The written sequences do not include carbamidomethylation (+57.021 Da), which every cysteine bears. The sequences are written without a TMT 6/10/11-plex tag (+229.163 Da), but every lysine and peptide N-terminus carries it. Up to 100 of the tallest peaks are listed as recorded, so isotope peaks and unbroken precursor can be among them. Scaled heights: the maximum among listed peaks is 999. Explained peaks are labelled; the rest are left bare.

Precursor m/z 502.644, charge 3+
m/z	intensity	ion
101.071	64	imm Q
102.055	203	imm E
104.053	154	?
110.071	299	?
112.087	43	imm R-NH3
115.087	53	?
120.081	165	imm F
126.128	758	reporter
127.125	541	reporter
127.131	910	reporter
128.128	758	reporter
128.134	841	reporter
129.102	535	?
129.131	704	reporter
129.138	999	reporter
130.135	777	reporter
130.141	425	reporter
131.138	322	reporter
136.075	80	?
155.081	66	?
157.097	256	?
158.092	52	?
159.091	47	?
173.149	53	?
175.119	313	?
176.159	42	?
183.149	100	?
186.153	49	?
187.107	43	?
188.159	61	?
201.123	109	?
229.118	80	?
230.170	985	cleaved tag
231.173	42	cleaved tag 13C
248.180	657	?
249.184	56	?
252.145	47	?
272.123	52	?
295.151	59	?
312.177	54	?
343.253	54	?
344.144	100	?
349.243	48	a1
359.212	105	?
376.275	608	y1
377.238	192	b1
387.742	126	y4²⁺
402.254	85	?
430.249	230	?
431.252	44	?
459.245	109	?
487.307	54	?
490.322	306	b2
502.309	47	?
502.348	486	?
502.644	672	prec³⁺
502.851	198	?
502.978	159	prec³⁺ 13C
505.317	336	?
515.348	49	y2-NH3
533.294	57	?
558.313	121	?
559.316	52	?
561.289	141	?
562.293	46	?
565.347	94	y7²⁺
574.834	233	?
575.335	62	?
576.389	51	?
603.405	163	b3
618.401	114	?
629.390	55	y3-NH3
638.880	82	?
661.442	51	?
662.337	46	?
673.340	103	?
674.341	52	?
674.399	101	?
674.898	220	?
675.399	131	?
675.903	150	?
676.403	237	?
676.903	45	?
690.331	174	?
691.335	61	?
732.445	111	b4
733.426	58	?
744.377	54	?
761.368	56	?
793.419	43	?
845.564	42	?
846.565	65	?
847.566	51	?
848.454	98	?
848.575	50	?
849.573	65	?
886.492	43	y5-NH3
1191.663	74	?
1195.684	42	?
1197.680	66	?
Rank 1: FLIEQNRK
Reliability: 0.98
Mods: only the fixed ones | Chemical formula: C63[13C]8H118N16[15N]2O17 | Monoisotopic mass: 1504.9131 Da | Matched intensity: 57% | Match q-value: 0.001 | Protein: Procollagen-lysine,2-oxoglutarate 5-dioxygenase 2 (Plod2, Q9R0B9) | Location: 405-412 | Neutral mass: 1504.910 Da | Stretches of unproven order: Q5-R7

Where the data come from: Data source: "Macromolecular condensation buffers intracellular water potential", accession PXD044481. This one is from Mus musculus. enzyme=trypsin. Instrument used: Q Exactive. Fragmentation used: HCD.